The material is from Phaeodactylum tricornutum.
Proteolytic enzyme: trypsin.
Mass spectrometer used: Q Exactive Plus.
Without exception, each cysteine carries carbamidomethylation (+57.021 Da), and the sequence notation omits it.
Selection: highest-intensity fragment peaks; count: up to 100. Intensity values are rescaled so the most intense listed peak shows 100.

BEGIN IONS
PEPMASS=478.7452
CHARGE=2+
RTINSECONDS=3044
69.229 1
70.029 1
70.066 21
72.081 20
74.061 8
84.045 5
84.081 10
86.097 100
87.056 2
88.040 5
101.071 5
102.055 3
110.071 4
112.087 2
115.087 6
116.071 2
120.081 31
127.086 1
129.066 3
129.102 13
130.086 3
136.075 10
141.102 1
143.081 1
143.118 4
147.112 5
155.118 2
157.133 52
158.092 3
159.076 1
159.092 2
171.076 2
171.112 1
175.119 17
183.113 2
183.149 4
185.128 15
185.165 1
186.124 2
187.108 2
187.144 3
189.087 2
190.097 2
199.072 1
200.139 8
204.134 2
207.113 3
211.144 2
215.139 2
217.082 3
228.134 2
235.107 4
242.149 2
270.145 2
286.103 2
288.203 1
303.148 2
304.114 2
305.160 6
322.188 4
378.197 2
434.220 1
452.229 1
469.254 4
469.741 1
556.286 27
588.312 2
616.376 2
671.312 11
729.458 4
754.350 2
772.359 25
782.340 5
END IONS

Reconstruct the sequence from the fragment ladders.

Precursor m/z = 478.7452, charge = 2+, neutral mass = 955.476 Da.

Starting from water plus a proton (19.018), the y series reads from the C-terminus:
y1 175.119: +156.101 = R
y2 322.188: +147.069 = F
y3 469.254: +147.066 = F
y4 556.286: +87.032 = S
y5 671.312: +115.026 = D
y6 772.359: +101.047 = T
The gap from the last y ion to the whole peptide (MH+) is 184.12, which corresponds to a gap, perhaps A + L/I

What the steps support is {184.12}TDSFFR; they leave the rest open.

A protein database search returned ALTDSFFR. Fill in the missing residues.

- AL: calculated 184.121, observed 184.12
Whole peptide: calculated 955.476 Da, measured 955.476.

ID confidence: almost certain
Peak assignments:
- 74.061: immonium T
- 86.097: immonium L/I
- 88.040: immonium D
- 112.087: immonium R-NH3
- 120.081: immonium F
- 157.133: a2
- 158.092: y1-NH3
- 175.119: y1
- 185.128: b2
- 187.144: internal-LT-CO
- 189.087: internal-TD-CO
- 199.072: internal-TD-H2O
- 207.113: internal-SF-CO
- 215.139: internal-LT
- 217.082: internal-TD
- 235.107: internal-SF
- 286.103: internal-TDS-H2O
- 304.114: internal-TDS
- 305.160: y2-NH3
- 322.188: y2
- 434.220: y7-H2O²⁺
- 452.229: y3-NH3
- 469.254: y3
- 469.741: prec-H2O²⁺
- 556.286: y4
- 671.312: y5
- 754.350: y6-H2O
- 772.359: y6